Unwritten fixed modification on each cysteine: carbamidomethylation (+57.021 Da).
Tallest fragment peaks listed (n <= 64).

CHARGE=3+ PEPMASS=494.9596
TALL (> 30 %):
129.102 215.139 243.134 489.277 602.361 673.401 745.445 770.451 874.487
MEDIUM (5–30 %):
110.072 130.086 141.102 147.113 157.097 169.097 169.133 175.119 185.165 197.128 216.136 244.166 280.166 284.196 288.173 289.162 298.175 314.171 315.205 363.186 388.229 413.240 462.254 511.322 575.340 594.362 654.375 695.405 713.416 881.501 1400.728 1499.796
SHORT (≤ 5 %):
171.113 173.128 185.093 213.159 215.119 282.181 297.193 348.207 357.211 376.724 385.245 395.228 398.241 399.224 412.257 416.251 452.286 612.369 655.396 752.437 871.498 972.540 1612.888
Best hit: SKVPVTTPALTVNR - confident
Calculated monoisotopic mass: 1481.8566 Da
Precursor error: +0.3 ppm
Backbone bonds with an ion: 12 of 13
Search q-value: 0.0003
Protein: Uncharacterized protein (NEMVEDRAFT_v1g188937, A7SEN0)
Location: 77-90
Protein's organism: Nematostella vectensis
Precursor neutral mass: 1481.857 Da
Residues the ladder does not order: S1-K2
Fragment assignments: 770.451 y7 | 215.139 internal LT | 489.277 y4 | 673.401 y6 | 602.361 y5 | 169.097 internal PA | 388.229 y3 | 197.128 internal VP | 216.136 b2 | 141.102 internal PA-CO | 315.205 b3 | 169.133 internal VP-CO | 175.119 y1 | 695.405 b7-H2O | 298.175 b3-NH3 | 881.501 b9 | 713.416 b7 | 594.362 b6-H2O | 511.322 b5 | 289.162 y2 | 348.207 b7-H2O^2 | 612.369 b6 | 297.193 b3-H2O | 385.245 internal ALTV | 376.724 y7-H2O^2 | 282.181 internal PAL | 972.540 y9 | 395.228 b4-NH3 | 412.257 b4 | 357.211 b7^2 | 399.224 internal PVTT | 871.498 y8 | 752.437 y7-H2O | 655.396 y6-H2O

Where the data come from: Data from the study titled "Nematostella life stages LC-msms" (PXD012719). This one is from Nematostella vectensis. The sample was digested using trypsin. The experiment used Q Exactive as its mass spectrometer. Processing: isotope clusters collapsed and converted to charge 1; other peaks left as measured.